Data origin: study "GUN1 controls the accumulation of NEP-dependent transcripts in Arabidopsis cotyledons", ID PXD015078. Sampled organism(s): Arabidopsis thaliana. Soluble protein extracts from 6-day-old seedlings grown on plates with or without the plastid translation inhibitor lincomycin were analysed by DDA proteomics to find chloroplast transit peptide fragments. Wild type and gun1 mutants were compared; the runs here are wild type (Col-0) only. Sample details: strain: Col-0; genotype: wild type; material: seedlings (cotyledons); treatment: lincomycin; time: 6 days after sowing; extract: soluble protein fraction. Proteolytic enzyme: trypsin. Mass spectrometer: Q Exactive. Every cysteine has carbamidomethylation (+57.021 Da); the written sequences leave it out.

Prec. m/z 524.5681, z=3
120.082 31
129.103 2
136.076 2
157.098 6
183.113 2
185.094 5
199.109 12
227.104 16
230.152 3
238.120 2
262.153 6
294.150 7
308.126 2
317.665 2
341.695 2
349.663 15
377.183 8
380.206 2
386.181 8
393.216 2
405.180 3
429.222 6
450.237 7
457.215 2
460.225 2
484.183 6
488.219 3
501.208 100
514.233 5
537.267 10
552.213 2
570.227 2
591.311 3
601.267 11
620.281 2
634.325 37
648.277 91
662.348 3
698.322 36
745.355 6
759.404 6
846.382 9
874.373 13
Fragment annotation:
294.150 y2 +M(ox)K
457.215 y3 +Y
514.233 y4 +G
601.267 y5 +S
698.322 y6 +P
349.663 y6^2
386.181 b3 +RND
501.208 b4 +D
648.277 b5 +F
874.373 b7 +PE
129.103 y1-H2O
230.152 y2-CH4SO
393.216 y3-CH4SO
450.237 y4-CH4SO
537.267 y5-CH4SO
634.325 y6-CH4SO
317.665 y6-CH4SO^2
405.180 y7-H2O^2
484.183 b4-NH3
620.281 a5
846.382 a7
157.098 internal PS-CO
185.094 internal PS
199.109 internal PE-CO
227.104 internal PE
308.126 internal SGY
552.213 internal PSGYM(ox)
120.082 Imm-F
136.076 Imm-Y
Candidate: RNDDFPEPSGYM(ox)K
Confidence: very strong, 99%
Modifications: oxidation on M12
Elemental formula: C67H98N18O24S
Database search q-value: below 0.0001